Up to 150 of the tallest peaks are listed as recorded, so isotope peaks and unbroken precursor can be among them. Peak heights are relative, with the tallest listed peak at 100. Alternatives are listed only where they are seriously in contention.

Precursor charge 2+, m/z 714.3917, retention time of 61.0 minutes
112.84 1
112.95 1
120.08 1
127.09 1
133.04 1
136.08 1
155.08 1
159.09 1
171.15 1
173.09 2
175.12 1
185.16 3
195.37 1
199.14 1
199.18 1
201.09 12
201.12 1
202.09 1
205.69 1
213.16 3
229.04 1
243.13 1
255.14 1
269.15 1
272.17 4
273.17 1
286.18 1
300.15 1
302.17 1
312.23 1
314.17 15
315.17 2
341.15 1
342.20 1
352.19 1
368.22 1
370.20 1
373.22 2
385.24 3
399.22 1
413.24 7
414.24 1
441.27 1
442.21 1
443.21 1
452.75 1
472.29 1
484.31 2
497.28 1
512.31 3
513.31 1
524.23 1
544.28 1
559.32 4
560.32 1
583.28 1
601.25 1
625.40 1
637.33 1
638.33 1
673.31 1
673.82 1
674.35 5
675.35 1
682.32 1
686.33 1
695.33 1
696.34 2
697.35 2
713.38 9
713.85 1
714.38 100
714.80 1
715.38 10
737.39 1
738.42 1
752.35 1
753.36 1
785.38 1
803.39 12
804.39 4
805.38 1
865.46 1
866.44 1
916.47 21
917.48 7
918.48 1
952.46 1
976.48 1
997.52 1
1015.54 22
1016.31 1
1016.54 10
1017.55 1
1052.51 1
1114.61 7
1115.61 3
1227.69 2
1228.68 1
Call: AELVVIEDSVTPR
Confidence: 0.99
Formula: C62H106N16O22; Calculated monoisotopic mass: 1426.7668 Da; Mass error: +1.5 ppm; Explained intensity: 54%; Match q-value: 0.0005; Protein: Paralemmin-1 (Palm, Q920Q0); Measured neutral mass: 1426.769 Da
Labelled peaks:
171.15: internal VV-28
173.09: a2
175.12: y1
185.16: internal LV-28
199.14: internal VV
201.09: b2
201.12: internal VT
202.09: b2 iso1
213.16: internal LV
243.13: internal EL
255.14: y2-17
272.17: y2
273.17: y2 iso1
286.18: a3
312.23: internal LVV
314.17: b3
315.17: b3 iso1
342.20: internal ELV
373.22: y3
385.24: a4
413.24: b4
414.24: b4 iso1
441.27: internal ELVV
472.29: y4
484.31: a5
512.31: b5
513.31: b5 iso1
559.32: y5
560.32: y5 iso1
625.40: b6
674.35: y6
675.35: y6 iso1
785.38: y7-18
803.39: y7
804.39: y7 iso1
916.47: y8
917.48: y8 iso1
918.48: y8 iso2
1015.54: y9
1016.54: y9 iso1
1017.55: y9 iso2
1114.61: y10
1115.61: y10 iso1
1227.69: y11

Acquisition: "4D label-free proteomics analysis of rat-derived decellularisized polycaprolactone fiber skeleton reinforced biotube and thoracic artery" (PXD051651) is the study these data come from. Source organism: Rattus norvegicus. The sample: material: decellularized polycaprolactone fiber reinforced biotube. The protease used was trypsin. Instrument: Orbitrap Fusion, HCD.